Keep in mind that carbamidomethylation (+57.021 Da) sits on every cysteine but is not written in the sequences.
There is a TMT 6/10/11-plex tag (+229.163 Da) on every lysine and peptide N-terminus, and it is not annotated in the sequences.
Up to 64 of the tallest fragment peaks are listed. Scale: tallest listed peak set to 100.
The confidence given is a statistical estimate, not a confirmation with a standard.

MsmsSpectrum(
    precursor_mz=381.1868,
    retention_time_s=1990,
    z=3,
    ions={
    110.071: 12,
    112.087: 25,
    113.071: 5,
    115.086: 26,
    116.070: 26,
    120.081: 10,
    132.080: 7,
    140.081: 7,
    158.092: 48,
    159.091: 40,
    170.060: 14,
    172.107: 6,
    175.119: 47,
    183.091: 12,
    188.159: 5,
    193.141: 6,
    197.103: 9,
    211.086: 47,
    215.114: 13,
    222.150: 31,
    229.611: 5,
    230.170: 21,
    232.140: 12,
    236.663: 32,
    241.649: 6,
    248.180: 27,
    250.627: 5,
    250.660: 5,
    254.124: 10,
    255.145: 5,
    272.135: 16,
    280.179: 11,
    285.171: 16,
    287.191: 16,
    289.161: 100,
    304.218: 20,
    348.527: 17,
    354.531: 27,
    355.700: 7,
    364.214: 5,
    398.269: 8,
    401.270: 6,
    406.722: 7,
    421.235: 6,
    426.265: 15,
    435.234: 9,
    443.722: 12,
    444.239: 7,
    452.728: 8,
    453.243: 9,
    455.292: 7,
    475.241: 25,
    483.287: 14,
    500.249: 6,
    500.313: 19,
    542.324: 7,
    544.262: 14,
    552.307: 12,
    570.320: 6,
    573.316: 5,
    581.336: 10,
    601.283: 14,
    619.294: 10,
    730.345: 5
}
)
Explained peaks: Imm-R-NH3 112.09; y1-NH3 158.09; Imm-W 159.09; y1 175.12; y2-NH3 215.11; b2 2+ 222.15; y4-NH3 2+ 229.61; cleaved tag 230.17; y2 232.14; b3 2+ 250.66; y3-NH3 272.14; b4-H3PO4 2+ 285.17; b1 287.19; y3 289.16; precursor-H3PO4 3+ 348.53; b6-H3PO4 2+ 406.72; b2-NH3 426.27; b7-H3PO4 2+ 435.23; y4 475.24; b3-NH3 483.29; b3 500.31; y5-H3PO4 544.26; y6-H3PO4 601.28
Ranked matches:
1. GRGS[Phospho]WGGR [almost certain]
Modified residues: phosphorylation on S4
Elemental formula: C42[13C]4H74N16[15N]O15P
Organism: Homo sapiens
Observed mass: 1140.539 Da
Order not fixed by the main ion series: none

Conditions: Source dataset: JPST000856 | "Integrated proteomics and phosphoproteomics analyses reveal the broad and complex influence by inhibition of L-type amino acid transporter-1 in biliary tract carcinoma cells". Source species: Homo sapiens. The sample: strain: KKU-100; material: biliary tract cancer cells; extract: IMAC phosphopeptide enrichment. Digest: trypsin. Spectrometer: Q Exactive.